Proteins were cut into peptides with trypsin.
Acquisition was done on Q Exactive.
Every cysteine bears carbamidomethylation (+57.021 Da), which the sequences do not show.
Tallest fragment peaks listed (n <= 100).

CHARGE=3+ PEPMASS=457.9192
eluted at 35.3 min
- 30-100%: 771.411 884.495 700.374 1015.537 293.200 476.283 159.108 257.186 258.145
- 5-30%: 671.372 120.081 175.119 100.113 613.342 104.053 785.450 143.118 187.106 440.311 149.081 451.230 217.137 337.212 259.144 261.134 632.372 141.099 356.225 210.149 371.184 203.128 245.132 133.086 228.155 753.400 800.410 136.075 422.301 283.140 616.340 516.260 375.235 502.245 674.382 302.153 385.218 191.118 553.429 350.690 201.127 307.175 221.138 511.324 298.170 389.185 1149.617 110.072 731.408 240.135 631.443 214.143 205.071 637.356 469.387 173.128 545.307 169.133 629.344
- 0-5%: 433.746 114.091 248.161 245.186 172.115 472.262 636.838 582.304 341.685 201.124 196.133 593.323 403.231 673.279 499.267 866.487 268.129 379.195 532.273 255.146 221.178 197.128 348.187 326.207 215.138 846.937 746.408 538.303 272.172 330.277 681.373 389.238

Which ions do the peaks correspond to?
771.411 y7+, 884.495 y8+, 700.374 y6+, 1015.537 y9+, 476.283 y4+, 258.145 SGL internal, 175.119 y1+, 613.342 y5+, 104.053 M immonium, 187.106 b2+, 753.400 y7-H2O+, 375.235 y3+, 302.153 GLM internal, 350.690 y6++, 307.175 y5++, 298.170 y5-H2O++, 389.185 SGLM internal, 110.072 H immonium, 240.135 SGL-H2O internal, 433.746 y8-H2O++, 636.838 y12++, 341.685 y6-H2O++, 593.323 y11++, 866.487 y8-H2O+

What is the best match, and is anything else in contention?
VSGLMLASHTSIR
Estimated probability: 99%
Could also be: none

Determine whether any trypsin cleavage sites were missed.
No missed cleavages.

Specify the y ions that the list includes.
y1, y3, y4, y5, y6, y7, y8, y9, y11 and y12.